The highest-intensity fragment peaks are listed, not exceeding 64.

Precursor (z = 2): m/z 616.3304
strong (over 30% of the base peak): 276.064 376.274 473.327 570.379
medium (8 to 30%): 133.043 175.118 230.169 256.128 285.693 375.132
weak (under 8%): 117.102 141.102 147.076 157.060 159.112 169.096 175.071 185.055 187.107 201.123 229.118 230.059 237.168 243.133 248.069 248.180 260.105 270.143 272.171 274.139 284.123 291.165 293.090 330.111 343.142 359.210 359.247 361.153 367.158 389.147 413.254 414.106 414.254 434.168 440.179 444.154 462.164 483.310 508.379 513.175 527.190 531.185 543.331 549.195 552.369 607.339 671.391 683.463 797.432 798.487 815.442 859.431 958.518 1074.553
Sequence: SSVC[Carbamidomethyl]DIPPK[TMT6plex]
Chance of being right: 0.99
Also possible: -
Mods: carbamidomethylation on C4 and a TMT 6/10/11-plex tag on K9
Chemical formula: C50[13C]4H91N12[15N]O17S
Theoretical neutral mass: 1230.6481 Da
From protein: Tubulin beta-1/beta-2 chain (TUBB1, P04690)
Protein positions: 351-359
Protein's organism: Chlamydomonas reinhardtii
Neutral mass: 1230.646 Da
Identified fragments:
- Imm-C(cam), 133.043
- a2, 147.076
- b2-18, 157.060
- int(SV-28), 159.112
- int(SV-18), 169.096
- b2, 175.071
- int(SV), 187.107
- int(DI-28), 201.123
- int(DI), 229.118
- tag ion, 230.169
- int(C[Carbamidomethyl]D-28), 248.069
- b3-18, 256.128
- int(VC[Carbamidomethyl]), 260.105
- b3, 274.139
- int(C[Carbamidomethyl]D), 276.064
- y1-17, 359.247
- int(VC[Carbamidomethyl]D), 375.132
- y1, 376.274
- int(C[Carbamidomethyl]DI), 389.147
- b4, 434.168
- int(SVC[Carbamidomethyl]D), 462.164
- y2, 473.327
- b5-18, 531.185
- b5, 549.195
- y3-18, 552.369
- y3, 570.379
- y4, 683.463
- y5, 798.487
- y6, 958.518

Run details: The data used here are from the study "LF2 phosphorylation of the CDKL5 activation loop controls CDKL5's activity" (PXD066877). Sample species: Chlamydomonas reinhardtii. The peptides come from proteins digested with trypsin. Ions fragmented via HCD.